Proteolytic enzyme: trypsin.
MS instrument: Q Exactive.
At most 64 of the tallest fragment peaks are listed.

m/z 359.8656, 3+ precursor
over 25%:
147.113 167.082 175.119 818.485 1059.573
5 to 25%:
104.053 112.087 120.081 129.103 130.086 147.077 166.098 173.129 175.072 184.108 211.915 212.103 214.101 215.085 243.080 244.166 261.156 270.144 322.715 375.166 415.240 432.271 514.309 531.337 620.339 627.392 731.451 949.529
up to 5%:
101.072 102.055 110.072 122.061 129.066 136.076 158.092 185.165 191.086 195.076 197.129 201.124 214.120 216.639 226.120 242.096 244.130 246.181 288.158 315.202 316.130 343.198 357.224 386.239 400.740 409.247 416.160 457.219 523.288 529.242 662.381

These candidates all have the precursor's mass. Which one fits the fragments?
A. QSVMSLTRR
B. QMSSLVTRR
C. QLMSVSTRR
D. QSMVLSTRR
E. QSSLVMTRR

The answer is QMSSLVTRR, option B. Looking at matched b and y ions, we get 4 for A, 8 for B, 4 for C, 5 for D and 5 for E.

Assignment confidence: very strong
Peak labels:
101.072	a1
104.053	M immonium
112.087	R-NH3 immonium
158.092	y1-NH3
175.119	y1
216.639	y3++
242.096	b2-H2O
243.080	b2-NH3
270.144	int. SSL-H2O
288.158	int. SSL
322.715	y5++
357.224	y6-H2O++
400.740	y7-H2O++
415.240	y3-NH3
416.160	b4-H2O
432.271	y3
514.309	y4-NH3
529.242	b5-H2O
531.337	y4
627.392	y5-NH3
731.451	y6
818.485	y7
949.529	y8